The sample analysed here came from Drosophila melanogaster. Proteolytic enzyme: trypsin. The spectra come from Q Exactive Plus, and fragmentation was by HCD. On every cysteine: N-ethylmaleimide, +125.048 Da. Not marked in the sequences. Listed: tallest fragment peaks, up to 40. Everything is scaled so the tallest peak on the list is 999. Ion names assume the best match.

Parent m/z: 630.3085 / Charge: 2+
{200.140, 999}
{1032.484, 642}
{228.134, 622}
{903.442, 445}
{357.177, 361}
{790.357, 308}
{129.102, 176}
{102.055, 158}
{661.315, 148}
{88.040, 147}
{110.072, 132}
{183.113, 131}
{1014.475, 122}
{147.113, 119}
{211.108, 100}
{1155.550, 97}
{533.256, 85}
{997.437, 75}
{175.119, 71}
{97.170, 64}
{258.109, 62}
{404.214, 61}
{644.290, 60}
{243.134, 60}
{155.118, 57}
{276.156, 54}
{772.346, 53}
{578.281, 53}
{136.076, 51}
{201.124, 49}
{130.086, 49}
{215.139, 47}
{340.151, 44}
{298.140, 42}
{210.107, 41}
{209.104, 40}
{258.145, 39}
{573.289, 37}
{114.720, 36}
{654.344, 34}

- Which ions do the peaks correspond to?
  m/z 200.140: a2
m/z 1032.484: y8
m/z 228.134: b2
m/z 903.442: y7
m/z 357.177: b3
m/z 790.357: y6
m/z 129.102: y1-H2O
m/z 102.055: E immonium
m/z 661.315: y5
m/z 1014.475: y8-H2O
m/z 147.113: y1
m/z 211.108: b2-NH3
m/z 533.256: y4
m/z 258.109: internal-EQ
m/z 404.214: y3
m/z 644.290: y5-NH3
m/z 243.134: internal-LE
m/z 276.156: y2
m/z 772.346: y6-H2O
m/z 130.086: y1-NH3
m/z 215.139: internal-LE-CO
m/z 340.151: b3-NH3
m/z 258.145: y2-H2O
m/z 573.289: y9 2+

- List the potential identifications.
  NLELEQEQEK
Posterior probability: 99%

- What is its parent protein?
  Protein lava lamp (lva, Q8MSS1), residues 341 to 350.

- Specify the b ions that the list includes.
  b2 and b3.

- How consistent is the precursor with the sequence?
  Calculated m/z: 630.3093; error: -1.3 ppm.